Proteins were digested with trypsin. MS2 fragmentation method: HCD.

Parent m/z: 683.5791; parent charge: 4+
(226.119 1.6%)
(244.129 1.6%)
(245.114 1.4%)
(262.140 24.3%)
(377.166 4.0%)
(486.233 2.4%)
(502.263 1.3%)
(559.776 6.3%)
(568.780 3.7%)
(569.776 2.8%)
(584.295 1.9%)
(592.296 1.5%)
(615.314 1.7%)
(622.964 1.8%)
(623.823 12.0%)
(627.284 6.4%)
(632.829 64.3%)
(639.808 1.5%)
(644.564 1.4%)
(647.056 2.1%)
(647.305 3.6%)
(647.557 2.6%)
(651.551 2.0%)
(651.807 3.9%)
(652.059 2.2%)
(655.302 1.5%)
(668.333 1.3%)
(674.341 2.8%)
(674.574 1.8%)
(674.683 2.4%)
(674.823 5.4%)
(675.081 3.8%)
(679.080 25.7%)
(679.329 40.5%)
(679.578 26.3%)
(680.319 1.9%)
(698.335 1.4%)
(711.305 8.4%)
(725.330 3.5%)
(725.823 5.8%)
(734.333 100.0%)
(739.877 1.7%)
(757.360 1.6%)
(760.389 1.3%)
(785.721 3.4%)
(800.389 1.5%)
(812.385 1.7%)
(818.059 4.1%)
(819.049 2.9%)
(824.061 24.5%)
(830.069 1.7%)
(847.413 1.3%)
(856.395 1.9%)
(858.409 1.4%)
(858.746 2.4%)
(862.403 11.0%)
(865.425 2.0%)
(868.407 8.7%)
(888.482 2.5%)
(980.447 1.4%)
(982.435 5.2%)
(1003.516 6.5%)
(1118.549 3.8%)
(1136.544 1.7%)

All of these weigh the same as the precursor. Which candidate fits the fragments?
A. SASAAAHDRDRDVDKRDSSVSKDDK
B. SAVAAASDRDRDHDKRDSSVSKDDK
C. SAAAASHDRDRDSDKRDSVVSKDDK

A, that is, SASAAAHDRDRDVDKRDSSVSKDDK.

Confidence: confident, 99%
Identified fragments:
* 244.129 = y2-H2O
* 245.114 = y2-NH3
* 262.140 = y2
* 377.166 = y3
* 486.233 = int(DRDV)
* 559.776 = y10-H2O^2
* 568.780 = y10^2
* 569.776 = b11^2
* 592.296 = y5
* 622.964 = b17^3
* 623.823 = y11-H2O^2
* 627.284 = b12^2
* 632.829 = y11^2
* 674.341 = y17^3
* 679.080 = precursor-H2O^4
* 679.329 = precursor-NH3^4
* 679.578 = precursor-NH3^4 M+1
* 711.305 = b8
* 725.330 = b14-H2O^2
* 725.823 = b14-NH3^2
* 734.333 = b14^2
* 739.877 = y13^2
* 760.389 = y7-H2O
* 785.721 = b22^3
* 824.061 = b23^3
* 847.413 = y8-H2O
* 858.409 = y23^3
* 858.746 = y23^3 M+1
* 862.403 = b24^3
* 865.425 = y8
* 980.447 = y9
* 982.435 = b10
* 1118.549 = y10-H2O
* 1136.544 = y10